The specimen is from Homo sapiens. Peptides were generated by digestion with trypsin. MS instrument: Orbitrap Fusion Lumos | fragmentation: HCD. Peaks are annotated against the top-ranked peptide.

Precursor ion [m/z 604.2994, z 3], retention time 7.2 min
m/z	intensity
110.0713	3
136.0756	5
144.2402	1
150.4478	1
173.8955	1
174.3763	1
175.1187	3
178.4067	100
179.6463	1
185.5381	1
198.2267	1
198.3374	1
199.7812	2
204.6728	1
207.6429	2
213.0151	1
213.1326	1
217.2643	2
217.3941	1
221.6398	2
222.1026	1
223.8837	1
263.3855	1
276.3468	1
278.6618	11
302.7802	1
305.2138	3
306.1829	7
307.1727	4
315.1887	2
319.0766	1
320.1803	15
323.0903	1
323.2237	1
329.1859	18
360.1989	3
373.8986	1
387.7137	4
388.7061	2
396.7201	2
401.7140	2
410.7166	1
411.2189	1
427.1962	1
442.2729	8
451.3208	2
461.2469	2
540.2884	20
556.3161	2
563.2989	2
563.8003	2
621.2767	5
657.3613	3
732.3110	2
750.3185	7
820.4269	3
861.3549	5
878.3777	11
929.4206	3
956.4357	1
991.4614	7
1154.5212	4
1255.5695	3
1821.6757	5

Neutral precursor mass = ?
Computed: 1809.876 Da. Method: (m/z − 1.00728) × 3.

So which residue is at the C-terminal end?
The residue is arginine (R).

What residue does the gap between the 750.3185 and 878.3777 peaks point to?
The difference is 128.0592, which corresponds to glutamine (Q), residue mass 128.0586.

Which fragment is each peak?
{"y1 +R": 175.1187, "y3 +GQ": 360.1989, "y4 +T": 461.2469, "y5 +C(cam)": 621.2767, "y6 +E": 750.3185, "y7 +Q": 878.3777, "y8 +L": 991.4614, "y9 +Y": 1154.5212, "y10 +T": 1255.5695, "b1 +(tmtpro)-H": 442.2729, "b1^2": 221.6398, "b2 +N": 556.3161, "b2^2": 278.6618, "b3 +T": 657.3613, "b3^2": 329.1859, "b4 +Y": 820.4269, "b4^2": 410.7166, "y6-H2O": 732.3110, "y7-NH3": 861.3549, "b3-H2O^2": 320.1803, "b4-H2O^2": 401.7140, "imm(H)": 110.0713, "imm(Y)": 136.0756, "whole tag": 305.2138}

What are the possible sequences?
(tmtpro)-HNTYLQEC(cam)TGQR
Confidence in the match: 0.99

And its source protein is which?
E3 ubiquitin-protein ligase UBR4 (UBR4, Q5T4S7), residues 4939 to 4950.

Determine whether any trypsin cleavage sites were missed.
None present.

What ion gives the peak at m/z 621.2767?
At m/z 621.2767 the ion is y5, which denotes the last 5 residues (CTGQR), charge 1+.

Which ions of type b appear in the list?
b1, b2, b3 and b4.